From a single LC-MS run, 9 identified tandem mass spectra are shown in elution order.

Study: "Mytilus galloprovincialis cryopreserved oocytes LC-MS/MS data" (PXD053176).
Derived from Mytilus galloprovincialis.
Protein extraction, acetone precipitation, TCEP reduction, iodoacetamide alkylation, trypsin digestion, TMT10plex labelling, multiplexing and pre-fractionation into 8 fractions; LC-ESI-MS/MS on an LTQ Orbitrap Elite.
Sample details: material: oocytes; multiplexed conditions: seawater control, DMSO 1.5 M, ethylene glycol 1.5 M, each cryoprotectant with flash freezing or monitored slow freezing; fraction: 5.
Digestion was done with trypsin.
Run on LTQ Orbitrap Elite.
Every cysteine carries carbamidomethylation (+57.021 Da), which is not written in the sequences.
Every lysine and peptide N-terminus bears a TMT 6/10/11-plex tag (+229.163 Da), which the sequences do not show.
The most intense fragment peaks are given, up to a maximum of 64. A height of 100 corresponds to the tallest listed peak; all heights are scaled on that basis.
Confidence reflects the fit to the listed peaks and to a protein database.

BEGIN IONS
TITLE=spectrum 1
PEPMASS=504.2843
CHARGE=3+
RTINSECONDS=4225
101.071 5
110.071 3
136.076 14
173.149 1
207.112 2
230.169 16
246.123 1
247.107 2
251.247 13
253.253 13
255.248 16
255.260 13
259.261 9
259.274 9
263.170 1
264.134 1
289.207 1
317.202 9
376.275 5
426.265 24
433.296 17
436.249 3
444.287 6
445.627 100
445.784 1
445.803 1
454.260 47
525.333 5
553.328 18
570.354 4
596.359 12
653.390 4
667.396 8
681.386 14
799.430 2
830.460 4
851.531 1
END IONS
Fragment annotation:
ion	m/z
y1	376.275
y2	433.296
y3	596.359
y4	667.396
y5	830.460
b1	317.202
b2	454.260
b3	553.328
b4	681.386
b2-H2O	436.249
a1	289.207
a2	426.265
a3	525.333
a4	653.390
imm. Q	101.071
imm. H	110.071
imm. Y	136.076
tag ion	230.169
Top hit: SHVQYAYGK
Est. probability: 99%
PTMs: only the fixed ones
Formula: C64[13C]8H109N15[15N]2O18
Backbone bonds with an ion: 8 of 8
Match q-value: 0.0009
Protein: Vitellogenin domain-containing protein (MGAL_10B060088, A0A8B6F476)
Species: Mytilus galloprovincialis

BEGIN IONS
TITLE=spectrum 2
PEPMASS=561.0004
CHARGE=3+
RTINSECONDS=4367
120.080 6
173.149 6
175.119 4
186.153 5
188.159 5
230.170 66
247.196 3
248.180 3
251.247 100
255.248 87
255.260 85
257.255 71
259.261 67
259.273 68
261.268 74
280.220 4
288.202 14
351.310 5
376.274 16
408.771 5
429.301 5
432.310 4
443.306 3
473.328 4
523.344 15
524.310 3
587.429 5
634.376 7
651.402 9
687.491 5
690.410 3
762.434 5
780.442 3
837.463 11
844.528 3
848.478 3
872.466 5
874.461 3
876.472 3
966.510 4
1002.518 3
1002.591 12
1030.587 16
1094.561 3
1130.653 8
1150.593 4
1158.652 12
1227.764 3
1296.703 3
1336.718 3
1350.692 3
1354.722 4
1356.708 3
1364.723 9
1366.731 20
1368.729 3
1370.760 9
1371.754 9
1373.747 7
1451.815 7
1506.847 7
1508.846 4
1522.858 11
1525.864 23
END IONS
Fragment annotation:
ion	m/z
y1	376.274
y2	523.344
y3	651.402
y4	780.442
y5	837.463
y6	966.510
y7	1094.561
b1	587.429
b3	844.528
b5	1030.587
b6	1158.652
y3-NH3	634.376
y4-H2O	762.434
a2	687.491
a5	1002.591
a6	1130.653
imm. F	120.080
tag ion	230.170
Top hit: KQEGEQFK
Est. probability: 90%
PTMs: only the fixed ones
Formula: C67[13C]12H128N15[15N]3O21
Backbone bonds with an ion: 7 of 7
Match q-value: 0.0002
Protein: Aminopeptidase (MGAL_10B019629, A0A8B6D196)
Species: Mytilus galloprovincialis

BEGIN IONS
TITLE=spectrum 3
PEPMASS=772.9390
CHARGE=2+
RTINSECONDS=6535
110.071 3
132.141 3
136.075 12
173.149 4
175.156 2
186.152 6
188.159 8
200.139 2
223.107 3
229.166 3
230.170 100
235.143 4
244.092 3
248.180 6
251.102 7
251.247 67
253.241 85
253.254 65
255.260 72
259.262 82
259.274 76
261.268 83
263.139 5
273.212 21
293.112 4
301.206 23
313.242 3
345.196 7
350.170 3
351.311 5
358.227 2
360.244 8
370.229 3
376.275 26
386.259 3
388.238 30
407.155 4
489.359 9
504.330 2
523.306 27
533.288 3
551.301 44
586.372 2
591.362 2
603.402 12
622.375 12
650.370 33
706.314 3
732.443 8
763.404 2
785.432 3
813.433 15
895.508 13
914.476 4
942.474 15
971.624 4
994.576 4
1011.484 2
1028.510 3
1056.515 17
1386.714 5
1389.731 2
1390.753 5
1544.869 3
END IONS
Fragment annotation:
ion	m/z
y1	376.275
y2	489.359
y3	603.402
y4	732.443
y5	895.508
y6	994.576
b1	301.206
b2	388.238
b3	551.301
b4	650.370
b5	813.433
b6	942.474
b7	1056.515
y3-NH3	586.372
b2-H2O	370.229
b3-H2O	533.288
a1	273.212
a2	360.244
a3	523.306
a4	622.375
a5	785.432
a6	914.476
precursor	1544.869
int(SYV)	350.170
int(YEN)	407.155
imm. Y	136.075
tag ion	230.170
Top hit: ASYVYENIK
Est. probability: 99%
PTMs: only the fixed ones
Formula: C66[13C]8H115N13[15N]2O20
Backbone bonds with an ion: 8 of 8
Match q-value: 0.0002

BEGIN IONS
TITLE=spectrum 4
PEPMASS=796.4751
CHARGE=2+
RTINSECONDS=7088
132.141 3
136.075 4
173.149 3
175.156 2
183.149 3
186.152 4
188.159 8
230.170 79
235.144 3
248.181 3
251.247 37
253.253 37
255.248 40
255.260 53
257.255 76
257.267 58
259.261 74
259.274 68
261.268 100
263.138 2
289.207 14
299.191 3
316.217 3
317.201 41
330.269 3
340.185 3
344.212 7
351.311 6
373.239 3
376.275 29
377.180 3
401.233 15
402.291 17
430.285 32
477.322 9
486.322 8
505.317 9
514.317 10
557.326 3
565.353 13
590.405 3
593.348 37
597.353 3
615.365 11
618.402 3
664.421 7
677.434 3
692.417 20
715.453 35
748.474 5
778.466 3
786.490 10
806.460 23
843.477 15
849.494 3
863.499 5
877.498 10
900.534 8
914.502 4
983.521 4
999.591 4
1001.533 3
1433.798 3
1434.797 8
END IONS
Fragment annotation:
ion	m/z
y1	376.275
y2	505.317
y3	618.402
y4	715.453
y5	786.490
y6	900.534
b1	317.201
b2	430.285
b3	593.348
b4	692.417
b5	806.460
b6	877.498
a1	289.207
a2	402.291
a3	565.353
a4	664.421
a5	778.466
int(PLE)	340.185
int(YVN)	377.180
imm. Y	136.075
tag ion	230.170
Top hit: SIYVNAPLEK
Est. probability: 99%
PTMs: only the fixed ones
Formula: C68[13C]8H124N14[15N]2O20
Backbone bonds with an ion: 9 of 9
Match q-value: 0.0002
Protein: Neutral alpha-glucosidase AB (MGAL_10B088361, A0A8B6E2Z9)
Species: Mytilus galloprovincialis
Likely co-fragmented peptide: NGITIDASITK, 2+, precursor 795.98. Ions: b2 401.233, y2 477.322, b3 514.317, y3 590.405, b4 615.365, y4 677.434, y5 748.474, b6 843.477, y6 863.499

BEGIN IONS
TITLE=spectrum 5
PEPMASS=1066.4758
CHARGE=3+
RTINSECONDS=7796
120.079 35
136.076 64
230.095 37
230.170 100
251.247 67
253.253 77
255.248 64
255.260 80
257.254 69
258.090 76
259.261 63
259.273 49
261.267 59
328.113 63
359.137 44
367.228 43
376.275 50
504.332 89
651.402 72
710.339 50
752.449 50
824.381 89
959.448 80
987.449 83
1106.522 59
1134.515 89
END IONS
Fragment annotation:
ion	m/z
y1	376.275
y3	504.332
y4	651.402
y5	752.449
b1	367.228
b4	710.339
b5	824.381
b6	987.449
b7	1134.515
a6	959.448
a7	1106.522
int(PC-CO)	230.095
int(PC)	258.090
int(PDD)	328.113
int(PCT)	359.137
imm. F	120.079
imm. Y	136.076
tag ion	230.170
Top hit: HNNDNYFMPCTACPDDYTTFGAK
Est. probability: 90%
PTMs: only the fixed ones
Formula: C133[13C]8H203N33[15N]2O44S3
Backbone bonds with an ion: 9 of 22
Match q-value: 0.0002
Protein: Uncharacterized protein (MGAL_10B058600, A0A8B6F3H4)
Species: Mytilus galloprovincialis

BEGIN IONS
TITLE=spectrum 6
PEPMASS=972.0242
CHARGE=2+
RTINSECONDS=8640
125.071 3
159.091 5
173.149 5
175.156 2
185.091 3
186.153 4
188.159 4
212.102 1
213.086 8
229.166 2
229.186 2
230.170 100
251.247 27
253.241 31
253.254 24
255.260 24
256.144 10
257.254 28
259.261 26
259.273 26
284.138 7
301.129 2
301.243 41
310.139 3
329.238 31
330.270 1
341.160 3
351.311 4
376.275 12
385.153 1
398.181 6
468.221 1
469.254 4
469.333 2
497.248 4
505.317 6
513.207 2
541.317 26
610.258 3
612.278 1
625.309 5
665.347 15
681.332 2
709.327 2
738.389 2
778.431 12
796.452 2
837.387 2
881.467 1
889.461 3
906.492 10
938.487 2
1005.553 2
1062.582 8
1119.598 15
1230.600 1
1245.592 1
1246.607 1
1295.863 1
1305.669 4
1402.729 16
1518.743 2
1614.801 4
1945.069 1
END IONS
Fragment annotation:
ion	m/z
y1	376.275
y2	505.317
y3	665.347
y4	778.431
y5	906.492
y6	1005.553
y7	1062.582
y8	1119.598
y9	1305.669
y10	1402.729
y12	1614.801
b1	329.238
b3	541.317
b6	881.467
b7	938.487
y5-NH3	889.461
a1	301.243
int(WGG)	301.129
int(PDP)	310.139
int(PWG)	341.160
int(PWGG)	398.181
int(PWGGV)	497.248
int(PDPWGG)	610.258
int(PWGGVQ)	625.309
imm. W	159.091
tag ion	230.170
Top hit: VPDPWGGVQLCEK
Est. probability: 99%
PTMs: only the fixed ones
Formula: C82[13C]8H141N19[15N]2O24S
Backbone bonds with an ion: 11 of 12
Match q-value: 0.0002
Protein: Uncharacterized protein (MGAL_10B058600, A0A8B6F3H4)
Species: Mytilus galloprovincialis

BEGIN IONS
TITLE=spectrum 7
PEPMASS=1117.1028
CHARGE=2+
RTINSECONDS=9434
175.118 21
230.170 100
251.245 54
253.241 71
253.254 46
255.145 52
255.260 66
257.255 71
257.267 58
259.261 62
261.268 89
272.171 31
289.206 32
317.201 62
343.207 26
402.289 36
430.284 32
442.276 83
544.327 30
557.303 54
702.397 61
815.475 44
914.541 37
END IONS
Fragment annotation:
ion	m/z
y1	175.118
y2	272.171
y3	343.207
y4	442.276
y5	557.303
b1	317.201
b2	430.284
b3	544.327
b5	702.397
b6	815.475
b7	914.541
y2-NH3	255.145
a1	289.206
a2	402.289
tag ion	230.170
Top hit: SLNTGIVTLVNYGDDVAPR
Est. probability: 99%
PTMs: only the fixed ones
Formula: C95[13C]4H162N25[15N]O32
Backbone bonds with an ion: 11 of 18
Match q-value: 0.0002
Protein: ADAM10 endopeptidase (MGAL_10B037494, A0A8B6G2M1)
Species: Mytilus galloprovincialis

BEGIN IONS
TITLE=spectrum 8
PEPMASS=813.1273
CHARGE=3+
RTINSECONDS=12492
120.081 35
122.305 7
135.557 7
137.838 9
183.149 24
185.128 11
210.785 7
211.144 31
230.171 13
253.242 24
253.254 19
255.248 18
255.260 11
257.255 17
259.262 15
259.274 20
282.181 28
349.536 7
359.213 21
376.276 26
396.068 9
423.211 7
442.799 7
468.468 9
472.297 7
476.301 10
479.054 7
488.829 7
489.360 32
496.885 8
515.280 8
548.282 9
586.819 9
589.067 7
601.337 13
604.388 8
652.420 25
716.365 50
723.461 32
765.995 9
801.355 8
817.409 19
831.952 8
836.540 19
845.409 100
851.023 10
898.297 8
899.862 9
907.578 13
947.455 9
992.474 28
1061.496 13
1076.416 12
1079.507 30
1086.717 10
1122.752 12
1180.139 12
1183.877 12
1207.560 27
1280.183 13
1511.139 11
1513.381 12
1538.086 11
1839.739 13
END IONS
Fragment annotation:
ion	m/z
y1	376.276
y2	489.360
y3	652.420
y4	723.461
y5	836.540
y6	907.578
b1	359.213
b2	472.297
b3	601.337
b4	716.365
b5	845.409
b6	992.474
b7	1079.507
b8	1207.560
b7-H2O	1061.496
a5	817.409
int(LP-CO)	183.149
int(LA)	185.128
int(LP)	211.144
int(PLA)	282.181
imm. F	120.081
tag ion	230.171
Top hit: EIEDEFSQLPLAIAYLK
Est. probability: 99%
PTMs: only the fixed ones
Formula: C108[13C]8H183N21[15N]2O33
Backbone bonds with an ion: 14 of 16
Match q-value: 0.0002
Protein: Mitochondrial import inner membrane translocase subunit TIM50 (MGAL_10B025236, A0A8B6BG61)
Species: Mytilus galloprovincialis

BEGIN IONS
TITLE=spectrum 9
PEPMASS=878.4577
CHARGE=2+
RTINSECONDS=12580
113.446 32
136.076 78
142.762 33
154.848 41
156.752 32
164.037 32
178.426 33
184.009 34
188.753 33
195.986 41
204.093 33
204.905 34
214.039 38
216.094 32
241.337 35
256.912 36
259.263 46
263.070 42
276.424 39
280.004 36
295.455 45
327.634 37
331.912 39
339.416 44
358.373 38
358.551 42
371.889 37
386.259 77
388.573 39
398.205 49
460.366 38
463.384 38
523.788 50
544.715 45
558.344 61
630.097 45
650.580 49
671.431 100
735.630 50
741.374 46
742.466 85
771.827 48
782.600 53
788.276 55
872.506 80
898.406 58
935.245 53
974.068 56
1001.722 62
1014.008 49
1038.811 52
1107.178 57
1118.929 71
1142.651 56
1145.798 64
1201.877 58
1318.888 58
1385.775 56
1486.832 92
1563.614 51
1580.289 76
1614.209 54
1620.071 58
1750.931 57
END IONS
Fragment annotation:
ion	m/z
b2	386.259
b4	558.344
b5	671.431
b6	742.466
y2-NH3	263.070
imm. Y	136.076
Top hit: GVATIAEYLESLNM(+15.99)
Est. probability: 90%
PTMs: oxidation on M14
Formula: C74[13C]4H127N16[15N]O26S
Backbone bonds with an ion: 4 of 13
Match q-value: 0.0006
Protein: Profilin (MGAL_10B041021, A0A8B6FT25)
Species: Mytilus galloprovincialis